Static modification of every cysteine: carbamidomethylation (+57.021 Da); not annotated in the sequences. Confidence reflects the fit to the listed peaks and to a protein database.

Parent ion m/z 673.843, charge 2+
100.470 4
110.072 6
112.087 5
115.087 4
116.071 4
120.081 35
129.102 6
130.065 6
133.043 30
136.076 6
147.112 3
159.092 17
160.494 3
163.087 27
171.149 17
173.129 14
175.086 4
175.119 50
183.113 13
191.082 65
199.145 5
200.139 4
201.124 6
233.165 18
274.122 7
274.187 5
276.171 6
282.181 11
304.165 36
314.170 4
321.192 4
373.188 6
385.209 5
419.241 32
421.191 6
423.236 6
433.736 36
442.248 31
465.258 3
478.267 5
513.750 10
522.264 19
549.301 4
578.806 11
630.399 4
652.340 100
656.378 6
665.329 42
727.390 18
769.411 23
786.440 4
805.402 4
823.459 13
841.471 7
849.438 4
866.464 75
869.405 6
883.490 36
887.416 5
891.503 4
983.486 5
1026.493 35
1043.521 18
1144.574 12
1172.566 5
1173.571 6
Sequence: (carb)-FICPPNRPFR
Confidence: 90%
Modifications: carbamylation on the N-terminus
Molecular formula: C61H91N19O14S
Calculated monoisotopic mass: 1345.6714 Da
Explained intensity: 64%
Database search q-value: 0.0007
Source protein: Prolow-density lipoprotein receptor-related protein 1 (Lrp1, Q91ZX7)
Position in protein: 3694-3703
Residues the ladder does not order: P5-R7, P8-F9
Assignments:
y7-NH3 866.464
b1 191.082
y1 175.119
precursor-NH3²⁺ 665.329
b2 304.165
y7-NH3²⁺ 433.736
y7 883.490
imm F 120.081
y8-NH3 1026.493
y3 419.241
y7²⁺ 442.248
imm C(cam) 133.043
a1 163.087
y6-NH3 769.411
y8²⁺ 522.264
y8 1043.521
a9 1144.574
y9²⁺ 578.806
y8-NH3²⁺ 513.750
int. IC 274.122
b9 isotope 1173.571
a2 276.171
b9 1172.566
y6-NH3²⁺ 385.209
imm R-NH3 112.087
y6 786.440
int. PPNR 465.258

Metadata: Taxon: Mus musculus. Sample conditions: strain: NIH3T3; material: cell lysate; extract: biotinylated 20(S)-hydroxycholesterol probe pulldown. For digestion, trypsin was used. Fragmented by HCD.